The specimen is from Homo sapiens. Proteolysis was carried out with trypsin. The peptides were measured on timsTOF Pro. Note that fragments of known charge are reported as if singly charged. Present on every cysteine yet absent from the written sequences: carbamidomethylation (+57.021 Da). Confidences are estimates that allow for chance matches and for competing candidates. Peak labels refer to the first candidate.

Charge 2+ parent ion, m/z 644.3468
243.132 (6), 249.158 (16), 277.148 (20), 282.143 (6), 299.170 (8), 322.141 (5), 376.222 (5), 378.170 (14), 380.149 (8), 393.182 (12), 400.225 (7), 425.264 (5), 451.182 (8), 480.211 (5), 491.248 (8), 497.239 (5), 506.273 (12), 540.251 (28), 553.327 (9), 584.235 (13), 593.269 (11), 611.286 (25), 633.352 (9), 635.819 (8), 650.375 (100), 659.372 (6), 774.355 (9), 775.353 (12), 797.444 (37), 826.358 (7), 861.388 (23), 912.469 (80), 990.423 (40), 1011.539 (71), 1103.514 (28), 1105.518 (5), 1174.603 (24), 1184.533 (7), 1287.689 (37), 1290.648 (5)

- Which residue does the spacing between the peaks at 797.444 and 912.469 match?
  The step is 115.025; aspartate (D) has residue mass 115.027 and matches it.

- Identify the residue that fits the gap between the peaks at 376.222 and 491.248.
  A residue mass of 115.027, that of aspartate (D), matches the observed gap of 115.026.

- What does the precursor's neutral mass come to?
  It comes to 1286.679 Da, via (m/z − 1.00728) × 2.

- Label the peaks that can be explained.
  249.158 a2, 376.222 b3, 378.170 YVD internal, 425.264 y3, 491.248 b4, 506.273 y8^2, 553.327 y4, 633.352 y5-NH3, 650.375 y5, 797.444 y6, 912.469 y7, 1011.539 y8, 1174.603 y9, 1287.689 precursor

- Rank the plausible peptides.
  #1 LYVDFPQHLR [secure, 99%]

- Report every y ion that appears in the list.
  y3, y4, y5, y6, y7, y8 and y9.

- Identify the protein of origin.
  Signal transducer and activator of transcription 6 (STAT6, P42226), residues 18 to 27.